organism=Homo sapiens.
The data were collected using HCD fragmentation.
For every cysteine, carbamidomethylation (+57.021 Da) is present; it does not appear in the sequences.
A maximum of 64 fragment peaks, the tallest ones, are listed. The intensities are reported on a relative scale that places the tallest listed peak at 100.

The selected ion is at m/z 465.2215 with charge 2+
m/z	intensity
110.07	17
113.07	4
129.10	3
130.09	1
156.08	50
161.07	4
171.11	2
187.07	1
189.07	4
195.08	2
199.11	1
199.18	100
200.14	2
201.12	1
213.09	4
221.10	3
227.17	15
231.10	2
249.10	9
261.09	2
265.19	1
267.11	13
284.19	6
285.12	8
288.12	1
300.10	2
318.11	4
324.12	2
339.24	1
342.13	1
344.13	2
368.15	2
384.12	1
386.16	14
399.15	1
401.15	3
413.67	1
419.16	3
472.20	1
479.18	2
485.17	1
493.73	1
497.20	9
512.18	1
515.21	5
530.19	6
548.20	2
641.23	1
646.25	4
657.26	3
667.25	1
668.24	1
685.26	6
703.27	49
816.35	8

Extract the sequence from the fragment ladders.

Precursor at m/z 465.2215 and 2+, hence neutral mass 928.428 Da.

From a start of water plus a proton (19.018), the y ions read from the C-terminal end:
y1 156.08: +137.06 = H
y2 285.12: +129.04 = E
y3 386.16: +101.04 = T
y4 515.21: +129.05 = E
y5 646.25: +131.04 = M
y6 703.27: +57.02 = G
y7 816.35: +113.08 = L/I
From the last y ion up to MH+: 113.09 = L/I

b series from the N-terminal end, starting value H+ (1.007):
b2 227.17: +226.16 = maybe L/I + L/I
b3 284.19: +57.02 = G

LLGMETEH is the matched peptide, and its calculated mass is 928.432 Da. Telling L from I takes more than these masses.

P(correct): 99%
Peaks accounted for: 156.08 y1 | 285.12 y2 | 386.16 y3 | 515.21 y4 | 646.25 y5 | 703.27 y6 | 816.35 y7 | 227.17 b2 | 284.19 b3 | 267.11 y2-H2O | 368.15 y3-H2O | 497.20 y4-H2O | 685.26 y6-H2O | 199.18 a2 | 161.07 internal GM-CO | 171.11 internal LG | 189.07 internal GM | 213.09 internal ET-H2O | 231.10 internal ET | 261.09 internal ME | 300.10 internal GME-H2O | 318.11 internal GME | 419.16 internal GMET | 110.07 immonium H